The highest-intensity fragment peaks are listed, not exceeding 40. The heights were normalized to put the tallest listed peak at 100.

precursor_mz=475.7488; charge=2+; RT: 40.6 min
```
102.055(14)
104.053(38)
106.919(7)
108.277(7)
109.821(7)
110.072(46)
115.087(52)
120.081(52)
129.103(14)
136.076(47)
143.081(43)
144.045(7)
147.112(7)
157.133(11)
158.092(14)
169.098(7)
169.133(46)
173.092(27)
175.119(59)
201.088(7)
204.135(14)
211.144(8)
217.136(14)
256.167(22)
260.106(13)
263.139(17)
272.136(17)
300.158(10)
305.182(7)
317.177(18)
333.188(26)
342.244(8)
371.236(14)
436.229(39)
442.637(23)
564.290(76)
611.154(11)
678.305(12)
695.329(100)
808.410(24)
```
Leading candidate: AALMQFNR
Estimated probability: 99%
Molecular formula: C41H67N13O11S
Calculated monoisotopic mass: 949.4804 Da
Precursor mass error: +2.8 ppm
Bonds covered: 5 of 7
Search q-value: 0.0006
Protein match: HAMP domain-containing protein (HMPREF9195_01860, A0AA87TEF3)
Peak assignments:
695.329	y5+
564.290	y4+
175.119	y1+
115.087	a2+
120.081	immonium F
143.081	b2+
436.229	y3+
104.053	immonium M
808.410	y6+
256.167	b3+
272.136	y2-NH3+
158.092	y1-NH3+
260.106	int. MQ
678.305	y5-NH3+

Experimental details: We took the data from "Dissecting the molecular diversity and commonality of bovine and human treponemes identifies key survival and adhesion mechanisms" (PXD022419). Conditions of this sample: material: cell pellet. For digestion, trypsin was used. Acquisition was done on Q Exactive.